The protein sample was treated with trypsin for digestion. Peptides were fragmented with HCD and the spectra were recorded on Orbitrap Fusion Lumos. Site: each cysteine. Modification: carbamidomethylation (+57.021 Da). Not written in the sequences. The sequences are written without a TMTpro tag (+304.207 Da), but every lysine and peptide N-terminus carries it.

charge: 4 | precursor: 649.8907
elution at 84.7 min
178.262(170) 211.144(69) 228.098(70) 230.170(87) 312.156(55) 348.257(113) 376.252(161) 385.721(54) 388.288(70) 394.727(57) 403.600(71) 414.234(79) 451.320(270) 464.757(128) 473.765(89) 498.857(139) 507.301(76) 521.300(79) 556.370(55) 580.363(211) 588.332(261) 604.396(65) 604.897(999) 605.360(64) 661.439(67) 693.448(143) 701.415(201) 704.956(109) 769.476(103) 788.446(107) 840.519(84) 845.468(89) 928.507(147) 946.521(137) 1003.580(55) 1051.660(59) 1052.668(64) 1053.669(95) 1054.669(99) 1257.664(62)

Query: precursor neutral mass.
First m/z − 1.00728, then × 4: 2595.534 Da.

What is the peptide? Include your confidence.
APDLSGTLESIPDKLK, 99%

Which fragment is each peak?
int IP = 211.144, a1 = 348.257, b1 = 376.252, y5³⁺ = 403.600, y1 = 451.320, y3²⁺ = 498.857, y4²⁺ = 556.370, b3 = 588.332, y5²⁺ = 604.897, y6²⁺ = 661.439, b4 = 701.415, y7²⁺ = 704.956, y8²⁺ = 769.476, b5 = 788.446, b6 = 845.468, b7-H2O = 928.507, b7 = 946.521, b10-H2O = 1257.664

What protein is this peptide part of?
Apolipoprotein C-I (Apoc1, P34928), residues 27 to 42.

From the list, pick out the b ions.
b1, b3, b4, b5, b6 and b7.

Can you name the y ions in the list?
y1, y3, y4, y5, y6, y7 and y8.

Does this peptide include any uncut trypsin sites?
The number of missed sites is 1: after K14.